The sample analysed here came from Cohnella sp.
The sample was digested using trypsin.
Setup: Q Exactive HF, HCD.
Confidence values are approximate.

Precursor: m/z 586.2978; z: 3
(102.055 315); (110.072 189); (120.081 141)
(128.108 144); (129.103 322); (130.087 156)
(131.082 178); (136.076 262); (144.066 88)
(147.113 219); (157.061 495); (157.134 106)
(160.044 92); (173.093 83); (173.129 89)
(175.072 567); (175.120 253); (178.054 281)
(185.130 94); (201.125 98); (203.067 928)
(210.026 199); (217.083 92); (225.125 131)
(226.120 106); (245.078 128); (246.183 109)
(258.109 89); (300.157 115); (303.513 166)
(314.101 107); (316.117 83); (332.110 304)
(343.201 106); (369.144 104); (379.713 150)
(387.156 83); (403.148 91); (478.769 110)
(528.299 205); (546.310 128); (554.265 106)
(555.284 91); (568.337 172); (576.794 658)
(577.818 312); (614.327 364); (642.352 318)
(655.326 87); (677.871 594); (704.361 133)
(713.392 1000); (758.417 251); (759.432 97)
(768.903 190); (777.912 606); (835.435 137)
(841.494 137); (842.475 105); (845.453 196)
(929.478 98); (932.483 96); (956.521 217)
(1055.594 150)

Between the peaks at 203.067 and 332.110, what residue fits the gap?
The difference is 129.043, which corresponds to glutamate (E), residue mass 129.043.

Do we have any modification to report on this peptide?
Modifications to report: none.

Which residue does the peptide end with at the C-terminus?
Lysine [K].

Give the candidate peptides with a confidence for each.
SDEGAEIVDKVGSSHVK 0.95 / SDEAGEIVDKVGSSHVK 0.05

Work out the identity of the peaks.
y1 = 147.11; y2 = 246.18; y6 = 614.33; y7 = 713.39; y8 = 841.49; y9 = 956.52; y9²⁺ = 478.77; y10 = 1055.59; y10²⁺ = 528.30; y15²⁺ = 777.91; y16²⁺ = 835.44; b2 = 203.07; b3 = 332.11; y1-H2O = 129.10; y1-NH3 = 130.09; y15-H2O²⁺ = 768.90; b3-H2O = 314.10; a2 = 175.07; internal-DE-CO = 217.08; internal-DE = 245.08; internal-EGA = 258.11; internal-VDK = 343.20; internal-EGAE = 387.16; immonium E = 102.06; immonium H = 110.07

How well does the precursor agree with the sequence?
Theory gives m/z 586.2952; the error is then +4.4 ppm.